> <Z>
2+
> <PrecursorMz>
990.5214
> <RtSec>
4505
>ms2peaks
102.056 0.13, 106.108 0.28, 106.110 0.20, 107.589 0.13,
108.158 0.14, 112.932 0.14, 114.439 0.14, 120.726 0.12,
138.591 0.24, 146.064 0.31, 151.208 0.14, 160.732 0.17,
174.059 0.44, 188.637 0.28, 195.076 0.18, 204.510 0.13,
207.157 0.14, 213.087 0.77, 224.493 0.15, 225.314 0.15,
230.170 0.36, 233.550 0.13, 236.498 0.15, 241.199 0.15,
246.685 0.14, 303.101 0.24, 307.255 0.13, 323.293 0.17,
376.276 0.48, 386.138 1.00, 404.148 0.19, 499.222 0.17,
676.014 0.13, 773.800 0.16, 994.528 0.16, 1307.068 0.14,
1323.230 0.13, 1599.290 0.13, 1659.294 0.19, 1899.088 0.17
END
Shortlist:
- (ac)-METILNTQFDQLQK(tmt), 90%
Elemental formula: C84[13C]4H143N20[15N]O28S
Error: +2.3 ppm
Explained intensity: 37%
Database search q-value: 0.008
From protein: THO complex subunit 5 (thoc5, Q9W1F4)
Taxon: Drosophila melanogaster
Annotation: {"376.28": "y1", "174.06": "b1", "303.10": "b2", "404.15": "b3", "386.14": "b3-H2O", "499.22": "b4-H2O", "146.06": "a1", "102.06": "imm E", "230.17": "cleaved tag"}

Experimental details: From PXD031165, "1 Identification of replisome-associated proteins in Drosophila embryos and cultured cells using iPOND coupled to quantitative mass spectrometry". Material from Drosophila melanogaster was analysed. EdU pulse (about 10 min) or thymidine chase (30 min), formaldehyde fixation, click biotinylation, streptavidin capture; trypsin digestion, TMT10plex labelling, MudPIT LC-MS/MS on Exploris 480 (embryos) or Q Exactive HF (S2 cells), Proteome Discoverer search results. Sample details: material: whole embryos; time: 3-5 h after egg laying (post-MZT); extract: iPOND streptavidin pull-down of EdU-labelled nascent chromatin; multiplexed conditions: EdU pulse and thymidine chase replicates. Peptides were generated by digestion with trypsin. Precursor fragmentation: HCD.